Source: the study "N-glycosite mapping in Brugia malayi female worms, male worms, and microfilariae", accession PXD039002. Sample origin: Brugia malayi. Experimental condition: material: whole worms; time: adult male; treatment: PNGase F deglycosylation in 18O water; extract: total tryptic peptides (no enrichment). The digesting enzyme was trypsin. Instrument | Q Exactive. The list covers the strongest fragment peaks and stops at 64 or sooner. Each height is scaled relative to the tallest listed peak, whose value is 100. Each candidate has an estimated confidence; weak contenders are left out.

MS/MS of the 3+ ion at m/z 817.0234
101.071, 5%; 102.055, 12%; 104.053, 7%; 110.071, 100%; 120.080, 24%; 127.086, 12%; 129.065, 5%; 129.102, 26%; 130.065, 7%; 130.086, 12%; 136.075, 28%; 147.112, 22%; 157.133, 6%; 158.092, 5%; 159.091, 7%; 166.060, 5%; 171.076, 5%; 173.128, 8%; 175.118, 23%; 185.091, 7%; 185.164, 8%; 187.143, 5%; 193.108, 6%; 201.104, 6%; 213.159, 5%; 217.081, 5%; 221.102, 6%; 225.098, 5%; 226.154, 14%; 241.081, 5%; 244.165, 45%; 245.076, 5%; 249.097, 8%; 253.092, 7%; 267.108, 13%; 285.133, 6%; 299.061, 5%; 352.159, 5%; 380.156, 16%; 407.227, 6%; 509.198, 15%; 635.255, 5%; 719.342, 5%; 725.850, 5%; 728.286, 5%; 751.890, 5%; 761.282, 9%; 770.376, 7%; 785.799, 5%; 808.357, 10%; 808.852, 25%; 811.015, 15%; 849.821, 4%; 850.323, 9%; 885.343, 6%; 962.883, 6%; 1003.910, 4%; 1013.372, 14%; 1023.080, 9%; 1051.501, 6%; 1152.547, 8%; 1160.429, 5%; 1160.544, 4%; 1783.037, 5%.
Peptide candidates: {"(ac)-AEHEHDHDFHTGDAGAATTYPK": 0.99}
Mods: acetylation on the N-terminus; Monoisotopic mass: 2448.0367 Da; Mass error: +4.8 ppm; Cleavages seen: 14 of 21; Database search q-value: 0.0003; Order not fixed by the main ion series: A1-H3, H5-D6, H7-D8, A14-G15, A17-T19
Identified fragments: 101.071 (AG-CO internal), 102.055 (Imm-E), 110.071 (Imm-H), 120.080 (Imm-F), 129.065 (AG internal), 129.102 (y1-H2O), 130.086 (y1-NH3), 136.075 (Imm-Y), 147.112 (y1), 225.098 (HD-CO internal), 226.154 (y2-H2O), 244.165 (y2), 249.097 (EH-H2O internal), 253.092 (HD internal), 267.108 (EH internal), 285.133 (FH internal), 352.159 (a3), 380.156 (b3), 407.227 (y3), 509.198 (b4), 728.286 (b12++), 761.282 (b6), 785.799 (b13++), 811.015 (precursor-H2O+++), 849.821 (b15++), 850.323 (b15++ 13C), 885.343 (b16++), 1013.372 (b8), 1051.501 (y11), 1152.547 (y12), 1160.429 (b9)